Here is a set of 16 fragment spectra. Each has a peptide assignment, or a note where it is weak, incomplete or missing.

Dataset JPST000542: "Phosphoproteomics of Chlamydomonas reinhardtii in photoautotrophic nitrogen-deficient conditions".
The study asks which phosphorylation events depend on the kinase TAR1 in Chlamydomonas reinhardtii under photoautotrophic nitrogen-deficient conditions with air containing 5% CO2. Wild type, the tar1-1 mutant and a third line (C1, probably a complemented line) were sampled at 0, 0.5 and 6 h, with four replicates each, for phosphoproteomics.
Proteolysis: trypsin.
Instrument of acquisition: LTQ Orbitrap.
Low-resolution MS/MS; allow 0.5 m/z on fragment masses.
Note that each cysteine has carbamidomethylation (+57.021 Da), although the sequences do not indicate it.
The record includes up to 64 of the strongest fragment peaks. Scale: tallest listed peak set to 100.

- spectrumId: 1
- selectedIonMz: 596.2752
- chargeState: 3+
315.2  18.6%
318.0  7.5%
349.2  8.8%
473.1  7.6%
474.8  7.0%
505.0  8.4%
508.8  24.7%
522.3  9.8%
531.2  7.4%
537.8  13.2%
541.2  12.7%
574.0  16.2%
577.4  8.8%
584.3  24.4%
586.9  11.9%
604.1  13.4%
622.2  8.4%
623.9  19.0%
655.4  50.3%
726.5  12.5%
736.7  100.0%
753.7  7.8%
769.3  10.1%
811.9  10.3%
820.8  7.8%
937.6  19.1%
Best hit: RSDPPAAGAS[Phospho]AAGGPEPAK (uncertain); alternatively RS[Phospho]DPPAAGASAAGGPEPAK (uncertain)
Fragment assignments (top candidate): y3 at 315.2, y5 at 541.2, y7 at 655.4, y8 at 726.5, b11++ at 531.2, b14++ at 623.9, b16++ at 736.7, b18++ at 820.8, y12-H2O++ at 537.8, b11-H2O++ at 522.3, b18-H2O++ at 811.9

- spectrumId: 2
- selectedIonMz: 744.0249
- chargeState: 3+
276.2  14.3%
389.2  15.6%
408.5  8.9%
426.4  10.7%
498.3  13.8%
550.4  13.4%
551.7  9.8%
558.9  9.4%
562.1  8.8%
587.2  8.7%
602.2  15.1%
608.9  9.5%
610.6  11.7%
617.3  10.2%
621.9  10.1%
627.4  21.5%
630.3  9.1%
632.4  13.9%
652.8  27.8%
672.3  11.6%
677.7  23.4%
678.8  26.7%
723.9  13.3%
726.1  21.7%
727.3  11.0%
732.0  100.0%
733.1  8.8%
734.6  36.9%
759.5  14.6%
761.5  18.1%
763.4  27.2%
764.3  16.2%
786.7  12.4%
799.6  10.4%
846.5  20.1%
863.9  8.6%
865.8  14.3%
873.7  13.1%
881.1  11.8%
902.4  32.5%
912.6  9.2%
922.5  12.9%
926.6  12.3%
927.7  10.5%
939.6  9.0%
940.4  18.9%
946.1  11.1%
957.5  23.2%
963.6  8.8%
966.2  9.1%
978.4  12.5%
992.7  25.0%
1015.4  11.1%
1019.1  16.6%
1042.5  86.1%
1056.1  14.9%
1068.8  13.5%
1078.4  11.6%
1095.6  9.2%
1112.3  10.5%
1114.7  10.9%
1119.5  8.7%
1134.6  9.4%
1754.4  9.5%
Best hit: S[Phospho]PLATPVEAPAQAASSPEAEVK (favoured); alternatively SPLAT[Phospho]PVEAPAQAASSPEAEVK (outside chance)
Fragment assignments (top candidate): y6 at 672.3, y7 at 759.5, y8 at 846.5, y11++ at 558.9, y14++ at 678.8, b11 at 1114.7, b12++ at 621.9, b21++ at 1042.5

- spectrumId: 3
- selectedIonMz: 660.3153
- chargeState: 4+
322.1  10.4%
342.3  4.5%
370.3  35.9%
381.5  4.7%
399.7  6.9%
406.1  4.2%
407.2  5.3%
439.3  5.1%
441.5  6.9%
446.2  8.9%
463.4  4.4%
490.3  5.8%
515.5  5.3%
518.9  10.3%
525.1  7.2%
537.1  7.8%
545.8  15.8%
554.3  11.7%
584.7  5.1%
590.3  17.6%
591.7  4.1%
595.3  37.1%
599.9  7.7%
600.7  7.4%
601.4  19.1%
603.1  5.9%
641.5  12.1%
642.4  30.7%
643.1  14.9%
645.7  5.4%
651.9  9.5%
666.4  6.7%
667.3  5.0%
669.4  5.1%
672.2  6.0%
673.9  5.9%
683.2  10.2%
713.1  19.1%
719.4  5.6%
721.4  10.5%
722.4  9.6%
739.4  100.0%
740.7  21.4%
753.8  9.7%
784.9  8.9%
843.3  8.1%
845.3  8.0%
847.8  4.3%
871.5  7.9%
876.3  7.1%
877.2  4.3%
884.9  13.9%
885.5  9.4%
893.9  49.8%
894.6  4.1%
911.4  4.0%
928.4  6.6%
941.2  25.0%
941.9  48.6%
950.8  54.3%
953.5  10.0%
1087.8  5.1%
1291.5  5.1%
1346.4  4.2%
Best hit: GGINVLEAS[Phospho]M[Oxidation]DQLNM[Oxidation]TLPPWAIR (probable)
Explained intensity: 43%
Order not fixed by the main ion series: G1-L6, A8-L13, N14-M15, P19-R23
Fragment assignments: y5 at 642.4, y5++ at 322.1, y6 at 739.4, y6++ at 370.3, y8 at 953.5, b6 at 554.3, b7 at 683.2, b13++ at 713.1, b15++ at 843.3, b16++ at 893.9, b17++ at 950.8, b7-NH3 at 666.4, b16-H2O++ at 884.9

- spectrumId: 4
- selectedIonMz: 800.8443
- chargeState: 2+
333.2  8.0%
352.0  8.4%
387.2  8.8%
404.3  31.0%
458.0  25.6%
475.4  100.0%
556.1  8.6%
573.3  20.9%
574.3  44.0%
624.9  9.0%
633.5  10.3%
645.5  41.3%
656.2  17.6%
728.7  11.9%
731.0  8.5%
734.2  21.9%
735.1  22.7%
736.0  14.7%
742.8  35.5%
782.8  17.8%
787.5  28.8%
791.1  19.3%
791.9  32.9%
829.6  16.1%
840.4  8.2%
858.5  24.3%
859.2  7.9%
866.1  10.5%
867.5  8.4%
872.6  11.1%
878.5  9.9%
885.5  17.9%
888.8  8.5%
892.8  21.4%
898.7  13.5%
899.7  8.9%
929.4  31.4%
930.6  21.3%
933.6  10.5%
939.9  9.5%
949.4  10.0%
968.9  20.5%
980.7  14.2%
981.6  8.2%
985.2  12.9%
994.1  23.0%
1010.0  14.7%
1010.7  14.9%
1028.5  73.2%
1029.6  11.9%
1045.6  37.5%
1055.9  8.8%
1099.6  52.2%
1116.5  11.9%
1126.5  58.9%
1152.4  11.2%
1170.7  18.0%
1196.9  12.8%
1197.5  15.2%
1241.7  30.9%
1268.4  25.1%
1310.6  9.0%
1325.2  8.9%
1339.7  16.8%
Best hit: S[Phospho]SDDADTLAAVAAASR (uncertain); alternatively SS[Phospho]DDADTLAAVAAASR (outside chance)
Fragment assignments (top candidate): y3 at 333.2, y4 at 404.3, y5 at 475.4, y6 at 574.3, y7 at 645.5, y9 at 829.6, y10 at 930.6, y11 at 1045.6, b5 at 556.1, b11 at 1126.5, b12 at 1197.5, b13 at 1268.4, b14 at 1339.7, b6-H3PO4 at 573.3, b9-H3PO4 at 858.5, b10-H3PO4 at 929.4, b11-H3PO4 at 1028.5, b13-H3PO4 at 1170.7, b14-H3PO4 at 1241.7, b4-H3PO4 or y4-NH3 at 387.2, b12-H3PO4 or y12-NH3 at 1099.6, parent-H2O++ at 791.9, b11-H3PO4 iso1 at 1029.6

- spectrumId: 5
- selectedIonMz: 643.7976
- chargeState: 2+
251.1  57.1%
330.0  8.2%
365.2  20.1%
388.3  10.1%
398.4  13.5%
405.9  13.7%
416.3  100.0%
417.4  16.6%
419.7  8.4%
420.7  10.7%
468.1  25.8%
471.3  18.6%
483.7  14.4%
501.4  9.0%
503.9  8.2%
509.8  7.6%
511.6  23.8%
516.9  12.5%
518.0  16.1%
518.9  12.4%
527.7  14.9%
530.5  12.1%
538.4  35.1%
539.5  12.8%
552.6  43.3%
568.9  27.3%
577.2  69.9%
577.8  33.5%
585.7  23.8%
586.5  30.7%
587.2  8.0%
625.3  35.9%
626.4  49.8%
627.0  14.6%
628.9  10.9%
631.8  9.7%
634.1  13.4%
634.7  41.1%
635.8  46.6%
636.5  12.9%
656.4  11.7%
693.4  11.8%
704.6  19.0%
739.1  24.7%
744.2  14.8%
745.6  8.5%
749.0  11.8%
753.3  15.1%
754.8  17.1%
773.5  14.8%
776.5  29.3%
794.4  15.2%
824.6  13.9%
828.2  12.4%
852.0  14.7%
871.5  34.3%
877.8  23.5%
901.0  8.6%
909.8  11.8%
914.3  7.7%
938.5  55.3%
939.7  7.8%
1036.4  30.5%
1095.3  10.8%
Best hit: LHNLS[Phospho]PEPGSR (probable)
Explained intensity: 29%
Order not fixed by the main ion series: L1-H2, L4-E7, P8-R11
Fragment assignments: y4 at 416.3, y9 at 1036.4, b2 at 251.1, b3 at 365.2, b7 at 871.5, y9-H3PO4 at 938.5, y9-H2O++ at 509.8, y10-H3PO4++ at 538.4, parent-H2O++ at 634.7, y4 iso1 at 417.4, y9-H3PO4 iso1 at 939.7

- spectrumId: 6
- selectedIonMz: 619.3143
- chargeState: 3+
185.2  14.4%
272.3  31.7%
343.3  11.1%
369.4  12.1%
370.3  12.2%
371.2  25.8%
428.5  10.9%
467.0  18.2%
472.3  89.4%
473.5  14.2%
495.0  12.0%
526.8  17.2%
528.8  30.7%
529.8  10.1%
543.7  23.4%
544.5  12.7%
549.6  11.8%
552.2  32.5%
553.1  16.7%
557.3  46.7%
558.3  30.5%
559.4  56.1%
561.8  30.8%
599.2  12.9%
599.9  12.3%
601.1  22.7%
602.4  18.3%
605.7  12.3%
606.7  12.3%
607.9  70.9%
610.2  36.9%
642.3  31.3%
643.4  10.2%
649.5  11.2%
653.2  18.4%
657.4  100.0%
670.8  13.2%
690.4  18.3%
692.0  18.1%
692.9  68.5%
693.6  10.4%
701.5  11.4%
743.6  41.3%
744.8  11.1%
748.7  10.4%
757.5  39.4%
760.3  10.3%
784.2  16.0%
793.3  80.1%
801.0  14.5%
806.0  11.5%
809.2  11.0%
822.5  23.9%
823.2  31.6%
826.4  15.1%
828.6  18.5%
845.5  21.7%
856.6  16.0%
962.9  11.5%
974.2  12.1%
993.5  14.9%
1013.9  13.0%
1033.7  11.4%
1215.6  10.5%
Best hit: SSS[Phospho]PLPPVAAGAVVAEAPR (favoured); alternatively S[Phospho]SSPLPPVAAGAVVAEAPR (outside chance); alternatively SS[Phospho]SPLPPVAAGAVVAEAPR (outside chance)
Fragment assignments (top candidate): y2 at 272.3, y3 at 343.3, y4 at 472.3, y6 at 642.3, y14++ at 653.2, b5 at 552.2, b6 at 649.5, b8 at 845.5, b13++ at 607.9, b14++ at 657.4, b15++ at 692.9, b16++ at 757.5, b17++ at 793.3, y6 iso1 at 643.4

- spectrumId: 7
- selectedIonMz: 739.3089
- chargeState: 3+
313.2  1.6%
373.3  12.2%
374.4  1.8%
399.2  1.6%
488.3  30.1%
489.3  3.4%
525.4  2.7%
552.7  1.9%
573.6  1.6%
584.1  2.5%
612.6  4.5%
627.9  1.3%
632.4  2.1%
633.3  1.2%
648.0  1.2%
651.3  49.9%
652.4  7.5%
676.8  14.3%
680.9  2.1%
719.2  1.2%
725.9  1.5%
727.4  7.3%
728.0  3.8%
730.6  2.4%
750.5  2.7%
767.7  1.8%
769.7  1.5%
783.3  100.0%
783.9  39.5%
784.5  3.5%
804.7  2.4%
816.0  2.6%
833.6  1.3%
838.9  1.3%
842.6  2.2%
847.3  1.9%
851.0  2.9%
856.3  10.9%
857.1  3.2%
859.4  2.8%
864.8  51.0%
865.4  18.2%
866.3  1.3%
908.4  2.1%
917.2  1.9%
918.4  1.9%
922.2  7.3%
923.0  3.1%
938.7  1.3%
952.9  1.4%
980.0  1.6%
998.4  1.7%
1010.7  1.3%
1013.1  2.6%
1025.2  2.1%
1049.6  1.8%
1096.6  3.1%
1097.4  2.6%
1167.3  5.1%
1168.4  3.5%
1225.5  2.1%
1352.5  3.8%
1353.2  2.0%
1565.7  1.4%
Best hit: GLAAADS[Phospho]DDEAAGGANVYDPTR (secure)
Explained intensity: 68%
Order not fixed by the main ion series: G1-D6, S7-A11, G13-A15, P20-R22
Fragment assignments: y3 at 373.3, y4 at 488.3, y5 at 651.3, y6 at 750.5, y10++ at 525.4, y16++ at 859.4, b11 at 1096.6, b12 at 1167.3, b15 at 1352.5, b15++ at 676.8, b17++ at 783.3, b18++ at 864.8, b11-H3PO4 at 998.4, b14-H2O++ at 632.4, b18-H3PO4++ at 816.0, b18-H2O++ or b18-NH3++ at 856.3, y3 iso1 at 374.4, y4 iso1 at 489.3, y5 iso1 at 652.4, b11 iso1 at 1097.4, b12 iso1 at 1168.4

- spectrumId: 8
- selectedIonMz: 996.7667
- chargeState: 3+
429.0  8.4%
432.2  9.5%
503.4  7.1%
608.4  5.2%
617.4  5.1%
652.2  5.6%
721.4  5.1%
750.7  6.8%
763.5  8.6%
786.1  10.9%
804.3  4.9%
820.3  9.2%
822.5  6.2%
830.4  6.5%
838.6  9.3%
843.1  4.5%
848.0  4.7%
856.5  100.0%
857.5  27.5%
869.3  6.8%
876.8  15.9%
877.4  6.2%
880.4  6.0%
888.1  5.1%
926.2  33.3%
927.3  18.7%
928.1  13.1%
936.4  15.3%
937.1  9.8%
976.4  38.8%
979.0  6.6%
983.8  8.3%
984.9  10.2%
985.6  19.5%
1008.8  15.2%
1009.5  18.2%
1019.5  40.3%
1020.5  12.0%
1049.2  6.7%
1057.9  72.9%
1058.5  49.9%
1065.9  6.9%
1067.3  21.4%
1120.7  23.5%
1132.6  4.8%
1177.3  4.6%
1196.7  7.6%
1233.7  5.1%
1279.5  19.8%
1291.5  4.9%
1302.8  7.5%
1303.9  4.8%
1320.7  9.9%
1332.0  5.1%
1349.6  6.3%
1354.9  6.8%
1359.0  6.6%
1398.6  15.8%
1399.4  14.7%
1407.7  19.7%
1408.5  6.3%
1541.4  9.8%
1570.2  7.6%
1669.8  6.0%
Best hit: [Acetyl]-S[Phospho]DHEVETFESADAGASLTYPQQAGTVR (favoured); alternatively [Acetyl]-SDHEVET[Phospho]FESADAGASLTYPQQAGTVR (outside chance); alternatively [Acetyl]-SDHEVETFES[Phospho]ADAGASLTYPQQAGTVR (outside chance)
Fragment assignments (top candidate): y4 at 432.2, y8 at 856.5, y8++ at 429.0, y9 at 1019.5, y10 at 1120.7, y11 at 1233.7, y11++ at 617.4, y12 at 1320.7, b8 at 1067.3, b18++ at 985.6, b23++ at 1279.5, b26++ at 1407.7, b6-H3PO4 at 721.4, b15-H3PO4++ at 786.1, b16-H2O++ at 869.3, b17-H2O++ at 926.2, b18-H3PO4++ at 936.4, b18-H2O++ at 976.4, b19-H2O++ at 1057.9, b26-H2O++ at 1398.6, y8 iso1 at 857.5, y9 iso1 at 1020.5

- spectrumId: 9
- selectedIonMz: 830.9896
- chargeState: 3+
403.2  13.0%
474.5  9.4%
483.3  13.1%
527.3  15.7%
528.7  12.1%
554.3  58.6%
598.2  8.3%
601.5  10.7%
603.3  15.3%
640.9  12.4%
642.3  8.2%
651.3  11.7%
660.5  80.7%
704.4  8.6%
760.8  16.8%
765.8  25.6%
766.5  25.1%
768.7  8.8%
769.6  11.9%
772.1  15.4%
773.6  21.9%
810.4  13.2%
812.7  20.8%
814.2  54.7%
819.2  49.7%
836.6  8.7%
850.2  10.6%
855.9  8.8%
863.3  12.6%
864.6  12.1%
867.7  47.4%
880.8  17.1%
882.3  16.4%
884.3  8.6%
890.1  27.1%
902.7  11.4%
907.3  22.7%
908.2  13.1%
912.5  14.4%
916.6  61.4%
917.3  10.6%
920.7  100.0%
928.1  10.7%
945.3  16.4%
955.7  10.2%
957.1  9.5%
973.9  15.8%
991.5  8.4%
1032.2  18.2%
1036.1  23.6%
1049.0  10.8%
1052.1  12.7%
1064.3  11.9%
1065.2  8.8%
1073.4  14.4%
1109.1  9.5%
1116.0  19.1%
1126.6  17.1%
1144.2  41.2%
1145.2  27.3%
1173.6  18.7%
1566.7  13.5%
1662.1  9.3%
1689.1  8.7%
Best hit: S[Phospho]IDGGAATESM[Oxidation]DGGDGGDAAGEAGAAGK (probable)
Explained intensity: 43%
Order not fixed by the main ion series: S1-G5, T8-E9, S10-A19, E22-A23, G27-K28
Fragment assignments: y5 at 403.2, y7 at 603.3, y8 at 660.5, y21++ at 920.7, y22++ at 955.7, y23++ at 991.5, b9 at 882.3, b19++ at 880.8, b20++ at 916.6, b24++ at 1073.4, b25++ at 1109.1, b26++ at 1144.2, y8-H2O at 642.3, b6-H3PO4 at 483.3, b7-H3PO4 at 554.3, b20-H3PO4++ at 867.7, b20-H2O++ at 907.3, b24-H2O++ at 1064.3

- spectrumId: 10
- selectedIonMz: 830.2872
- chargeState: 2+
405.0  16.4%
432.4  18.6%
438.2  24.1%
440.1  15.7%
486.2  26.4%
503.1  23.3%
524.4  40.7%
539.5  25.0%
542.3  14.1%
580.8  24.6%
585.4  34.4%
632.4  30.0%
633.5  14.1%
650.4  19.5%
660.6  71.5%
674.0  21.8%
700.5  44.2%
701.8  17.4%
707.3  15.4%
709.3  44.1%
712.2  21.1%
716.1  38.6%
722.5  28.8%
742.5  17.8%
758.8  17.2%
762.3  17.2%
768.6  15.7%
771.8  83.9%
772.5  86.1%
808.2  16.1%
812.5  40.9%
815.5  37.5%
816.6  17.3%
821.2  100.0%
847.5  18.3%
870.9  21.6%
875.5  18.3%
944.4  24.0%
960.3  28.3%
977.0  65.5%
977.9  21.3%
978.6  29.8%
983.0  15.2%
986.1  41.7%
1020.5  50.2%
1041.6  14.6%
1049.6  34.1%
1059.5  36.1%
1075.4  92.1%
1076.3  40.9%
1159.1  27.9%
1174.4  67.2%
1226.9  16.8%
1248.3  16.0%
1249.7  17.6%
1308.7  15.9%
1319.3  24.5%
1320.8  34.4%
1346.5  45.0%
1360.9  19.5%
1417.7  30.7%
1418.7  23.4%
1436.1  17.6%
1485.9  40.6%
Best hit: LEAGDVDDEDYHS[Phospho]D (probable)
Explained intensity: 39%
Order not fixed by the main ion series: L1-E2, G4-D5, H12-D14
Fragment assignments: y3 at 438.2, y7 at 960.3, y8 at 1075.4, y9 at 1174.4, y11 at 1346.5, y11++ at 674.0, y12 at 1417.7, y12++ at 709.3, b6 at 585.4, b7 at 700.5, b8 at 815.5, b9 at 944.4, b10 at 1059.5, y12-H3PO4++ at 660.6, parent-H2O++ at 821.2, b8 iso1 at 816.6, y8 iso1 at 1076.3, y12 iso1 at 1418.7

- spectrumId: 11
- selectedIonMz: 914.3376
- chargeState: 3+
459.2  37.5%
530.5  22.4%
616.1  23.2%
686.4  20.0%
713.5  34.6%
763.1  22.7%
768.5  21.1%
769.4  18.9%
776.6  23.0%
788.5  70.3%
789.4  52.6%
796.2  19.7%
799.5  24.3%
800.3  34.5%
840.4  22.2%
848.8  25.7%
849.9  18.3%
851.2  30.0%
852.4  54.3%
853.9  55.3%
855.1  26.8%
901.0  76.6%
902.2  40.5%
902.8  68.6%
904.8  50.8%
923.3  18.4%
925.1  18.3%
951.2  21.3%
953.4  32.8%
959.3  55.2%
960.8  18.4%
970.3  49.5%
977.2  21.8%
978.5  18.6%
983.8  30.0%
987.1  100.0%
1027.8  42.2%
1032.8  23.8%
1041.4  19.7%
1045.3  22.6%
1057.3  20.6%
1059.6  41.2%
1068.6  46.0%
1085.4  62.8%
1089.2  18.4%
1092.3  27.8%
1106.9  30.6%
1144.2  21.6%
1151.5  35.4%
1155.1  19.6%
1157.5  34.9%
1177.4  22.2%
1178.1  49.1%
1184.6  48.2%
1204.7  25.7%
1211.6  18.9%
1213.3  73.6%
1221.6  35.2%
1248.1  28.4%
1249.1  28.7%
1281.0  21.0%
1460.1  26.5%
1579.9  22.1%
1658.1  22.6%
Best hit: GGWS[Phospho]DGEGNGAPDYDS[Phospho]DIEEAAAAAR (favoured); alternatively GGWS[Phospho]DGEGNGAPDY[Phospho]DSDIEEAAAAAR (outside chance)
Fragment assignments (top candidate): y5 at 459.2, y6 at 530.5, y8 at 788.5, y19++ at 987.1, b18++ at 977.2, b22++ at 1177.4, b23++ at 1213.3, y11-H3PO4 at 1085.4, y17-H3PO4++ at 852.4, b9-NH3 at 923.3, b11-H3PO4 at 970.3, b14-H2O++ at 713.5, b19-H2O++ at 1032.8, b20-H3PO4++ at 1057.3

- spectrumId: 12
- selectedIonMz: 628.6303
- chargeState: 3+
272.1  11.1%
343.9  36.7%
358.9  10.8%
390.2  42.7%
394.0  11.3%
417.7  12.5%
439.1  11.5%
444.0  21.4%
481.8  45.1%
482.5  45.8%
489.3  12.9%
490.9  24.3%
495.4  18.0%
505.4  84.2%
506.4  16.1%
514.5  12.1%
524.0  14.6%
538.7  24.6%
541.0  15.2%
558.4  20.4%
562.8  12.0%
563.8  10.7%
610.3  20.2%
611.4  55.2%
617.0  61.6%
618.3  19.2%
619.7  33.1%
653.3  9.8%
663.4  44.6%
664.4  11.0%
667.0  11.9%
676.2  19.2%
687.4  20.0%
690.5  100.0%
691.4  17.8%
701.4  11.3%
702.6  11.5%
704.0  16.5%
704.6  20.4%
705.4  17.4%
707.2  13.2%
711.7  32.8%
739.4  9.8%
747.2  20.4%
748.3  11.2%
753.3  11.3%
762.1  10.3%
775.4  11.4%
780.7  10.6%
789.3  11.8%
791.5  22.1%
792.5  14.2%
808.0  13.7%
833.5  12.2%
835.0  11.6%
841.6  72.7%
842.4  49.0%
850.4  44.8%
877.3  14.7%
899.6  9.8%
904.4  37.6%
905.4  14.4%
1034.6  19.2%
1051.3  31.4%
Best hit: ALDYAEQLFEQADTNR (secure)
Explained intensity: 42%
Order not fixed by the main ion series: A1-L2, D3-Y4, Q11-A12, T14-R16
Fragment assignments: y3 at 390.2, y4 at 505.4, y6 at 704.6, y7 at 833.5, y8++ at 490.9, y10++ at 611.4, y11++ at 676.2, y12++ at 711.7, y14++ at 850.4, b6 at 663.4, b7 at 791.5, b8 at 904.4, b12++ at 690.5, y5-H2O at 558.4, b8-H2O++ at 444.0, y4 iso1 at 506.4, b6 iso1 at 664.4, b7 iso1 at 792.5, b8 iso1 at 905.4

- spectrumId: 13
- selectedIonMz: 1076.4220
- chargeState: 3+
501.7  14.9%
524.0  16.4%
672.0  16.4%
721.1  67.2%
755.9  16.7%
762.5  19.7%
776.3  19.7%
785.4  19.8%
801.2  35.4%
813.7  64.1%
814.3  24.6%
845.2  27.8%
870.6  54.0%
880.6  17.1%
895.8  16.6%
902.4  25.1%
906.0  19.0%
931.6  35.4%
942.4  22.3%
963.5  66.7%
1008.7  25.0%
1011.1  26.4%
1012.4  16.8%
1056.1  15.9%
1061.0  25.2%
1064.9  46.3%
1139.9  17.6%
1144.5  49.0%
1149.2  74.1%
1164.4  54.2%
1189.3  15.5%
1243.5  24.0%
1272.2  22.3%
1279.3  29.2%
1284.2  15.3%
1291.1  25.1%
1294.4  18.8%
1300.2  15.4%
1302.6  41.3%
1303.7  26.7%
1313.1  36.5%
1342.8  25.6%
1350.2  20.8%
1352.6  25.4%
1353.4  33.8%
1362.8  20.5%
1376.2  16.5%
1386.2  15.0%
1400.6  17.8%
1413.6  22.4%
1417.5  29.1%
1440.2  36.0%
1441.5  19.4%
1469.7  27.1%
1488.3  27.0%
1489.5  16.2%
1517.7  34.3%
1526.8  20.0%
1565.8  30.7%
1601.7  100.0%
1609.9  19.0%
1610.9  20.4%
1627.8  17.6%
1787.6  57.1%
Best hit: ADGDDAGDDVEELDALGEPLS[Phospho]DADDEEVDR (probable)
Explained intensity: 40%
Order not fixed by the main ion series: A1-V10, P19-D24, E26-V28, D29-R30
Fragment assignments: y6 at 762.5, y12++ at 721.1, y13++ at 785.4, y15++ at 870.6, y16++ at 906.0, y17++ at 963.5, y20++ at 1149.2, b12 at 1189.3, b13 at 1302.6, b14 at 1417.5, b16 at 1601.7, b16++ at 801.2, b18 at 1787.6, b25++ at 1291.1, b28++ at 1469.7, y18-H2O++ at 1011.1, y26-H3PO4++ at 1386.2, b9-H2O or y14++ at 814.3, b13 iso1 at 1303.7

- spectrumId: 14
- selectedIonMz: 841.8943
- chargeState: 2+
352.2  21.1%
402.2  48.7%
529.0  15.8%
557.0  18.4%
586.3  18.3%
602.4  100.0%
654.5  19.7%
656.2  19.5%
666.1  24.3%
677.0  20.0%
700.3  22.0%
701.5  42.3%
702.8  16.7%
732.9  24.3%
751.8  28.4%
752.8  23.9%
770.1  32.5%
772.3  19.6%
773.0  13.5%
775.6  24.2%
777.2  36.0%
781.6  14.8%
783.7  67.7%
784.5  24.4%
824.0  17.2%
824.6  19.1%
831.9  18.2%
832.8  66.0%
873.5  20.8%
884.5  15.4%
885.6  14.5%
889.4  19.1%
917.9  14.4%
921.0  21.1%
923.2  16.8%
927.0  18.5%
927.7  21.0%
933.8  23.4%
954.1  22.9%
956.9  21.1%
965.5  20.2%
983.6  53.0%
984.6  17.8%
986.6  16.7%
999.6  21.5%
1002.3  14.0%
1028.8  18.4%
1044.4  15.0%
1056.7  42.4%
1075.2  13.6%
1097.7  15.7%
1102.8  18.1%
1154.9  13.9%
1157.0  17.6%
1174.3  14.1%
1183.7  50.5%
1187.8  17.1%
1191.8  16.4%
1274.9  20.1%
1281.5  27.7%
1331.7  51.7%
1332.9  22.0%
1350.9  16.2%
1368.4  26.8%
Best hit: S[Phospho]LAGSMGNLAVEASPAK (secure)
Explained intensity: 45%
Order not fixed by the main ion series: S1-A3, N8-L9, E12-A13, S14-K17
Fragment assignments: y4 at 402.2, y6 at 602.4, y7 at 701.5, y8 at 772.3, y10 at 999.6, y11 at 1056.7, y12 at 1187.8, y13 at 1274.9, y14 at 1331.7, b3 at 352.2, b13 at 1281.5, b7-H3PO4 at 586.3, b8-H3PO4 at 700.3, b10-H3PO4 at 884.5, b10-NH3 at 965.5, b11-H3PO4 at 983.6, b13-H3PO4 at 1183.7, a7 at 656.2, parent-H2O++ at 832.8, b11-H3PO4 iso1 at 984.6, y14 iso1 at 1332.9

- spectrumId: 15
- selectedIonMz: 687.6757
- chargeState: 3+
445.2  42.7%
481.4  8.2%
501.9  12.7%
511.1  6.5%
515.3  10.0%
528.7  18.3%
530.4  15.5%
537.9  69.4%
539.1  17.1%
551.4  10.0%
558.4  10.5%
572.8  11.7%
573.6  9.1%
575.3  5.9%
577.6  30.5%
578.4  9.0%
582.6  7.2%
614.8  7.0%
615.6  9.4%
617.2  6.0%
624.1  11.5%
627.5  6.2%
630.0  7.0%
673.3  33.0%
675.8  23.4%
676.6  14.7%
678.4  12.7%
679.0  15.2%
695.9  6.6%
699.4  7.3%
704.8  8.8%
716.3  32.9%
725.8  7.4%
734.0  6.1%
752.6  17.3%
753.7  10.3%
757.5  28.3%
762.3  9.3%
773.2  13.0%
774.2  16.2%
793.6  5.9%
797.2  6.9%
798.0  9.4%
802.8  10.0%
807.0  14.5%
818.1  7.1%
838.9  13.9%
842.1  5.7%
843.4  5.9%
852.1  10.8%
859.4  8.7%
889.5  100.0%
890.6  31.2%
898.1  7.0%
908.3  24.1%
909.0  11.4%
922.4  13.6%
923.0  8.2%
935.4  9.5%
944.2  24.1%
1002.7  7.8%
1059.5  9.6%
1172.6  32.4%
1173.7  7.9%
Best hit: S[Phospho]VSNAGGPPSLAGAVNSGVLAR (uncertain); alternatively SVS[Phospho]NAGGPPSLAGAVNSGVLAR (outside chance); alternatively SVSNAGGPPS[Phospho]LAGAVNSGVLAR (outside chance)
Fragment assignments (top candidate): y5 at 515.3, y7 at 716.3, y15++ at 704.8, y17++ at 762.3, y20++ at 898.1, b15++ at 673.3, b17++ at 774.2, b19++ at 852.1, b20++ at 908.3, b21++ at 944.2, y7-NH3 at 699.4, y15-H2O++ at 695.9, b14-H2O++ at 614.8, b20-H3PO4++ at 859.4, b19-H3PO4++ or b18++ at 802.8

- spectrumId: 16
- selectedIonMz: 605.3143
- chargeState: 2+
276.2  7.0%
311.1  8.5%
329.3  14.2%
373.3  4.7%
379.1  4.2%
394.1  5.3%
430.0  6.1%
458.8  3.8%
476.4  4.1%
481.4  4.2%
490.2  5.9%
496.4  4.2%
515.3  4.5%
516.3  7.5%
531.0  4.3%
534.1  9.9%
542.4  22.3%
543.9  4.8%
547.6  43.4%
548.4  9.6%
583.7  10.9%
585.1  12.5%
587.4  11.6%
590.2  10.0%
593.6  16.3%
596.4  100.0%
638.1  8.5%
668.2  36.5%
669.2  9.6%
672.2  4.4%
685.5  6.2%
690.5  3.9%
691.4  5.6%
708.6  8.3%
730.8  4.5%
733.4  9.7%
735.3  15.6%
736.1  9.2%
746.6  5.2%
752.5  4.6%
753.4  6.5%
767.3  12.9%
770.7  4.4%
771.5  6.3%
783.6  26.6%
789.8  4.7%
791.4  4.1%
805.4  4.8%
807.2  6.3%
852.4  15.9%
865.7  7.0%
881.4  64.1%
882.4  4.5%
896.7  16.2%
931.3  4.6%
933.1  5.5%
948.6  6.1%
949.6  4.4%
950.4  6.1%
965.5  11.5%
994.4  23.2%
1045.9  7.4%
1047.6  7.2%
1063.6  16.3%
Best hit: NTINVS[Phospho]QLLK (secure)
Explained intensity: 53%
Order not fixed by the main ion series: N1-T2, S6-Q7
Fragment assignments: y3 at 373.3, y5 at 668.2, y6 at 767.3, y7 at 881.4, y8 at 994.4, b3 at 329.3, b5 at 542.4, b8 at 950.4, b9 at 1063.6, y7-H3PO4 at 783.6, y8-H3PO4 at 896.7, b3-H2O at 311.1, b6-H2O at 691.4, b8-H3PO4 at 852.4, b9-H3PO4 at 965.5, parent-H2O++ at 596.4, y5 iso1 at 669.2, y7 iso1 at 882.4